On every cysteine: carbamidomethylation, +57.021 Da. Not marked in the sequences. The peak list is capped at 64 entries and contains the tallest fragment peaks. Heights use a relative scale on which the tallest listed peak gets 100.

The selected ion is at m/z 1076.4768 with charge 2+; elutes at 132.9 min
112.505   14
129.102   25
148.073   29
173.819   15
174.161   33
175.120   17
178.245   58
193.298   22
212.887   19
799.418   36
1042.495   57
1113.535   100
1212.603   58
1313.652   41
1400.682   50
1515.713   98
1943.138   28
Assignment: GYDSDVDSTVANEFTSAAFR (prob. 90%)
PTMs: none
Error: -0.1 ppm
Bond coverage: 8 of 19
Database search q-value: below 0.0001
Organism: Caenorhabditis elegans
Neutral mass: 2150.939 Da
Stretches of unproven order: G1-V6, N12-E13, F14-F19
Fragment ions:
175.12	y1
799.42	y7
1042.50	y9
1113.54	y10
1212.60	y11
1313.65	y12
1400.68	y13
1515.71	y14

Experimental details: The origin of the sample is Caenorhabditis elegans. Sample details: material: whole body; genotype: wild type; treatment: Escherichia coli OP50 (control); time: 12 h post L4 (young adult); medium: peptone-free medium plates. Enzyme: trypsin. The mass spectrometer used was Orbitrap Fusion Lumos, with HCD as the fragmentation method.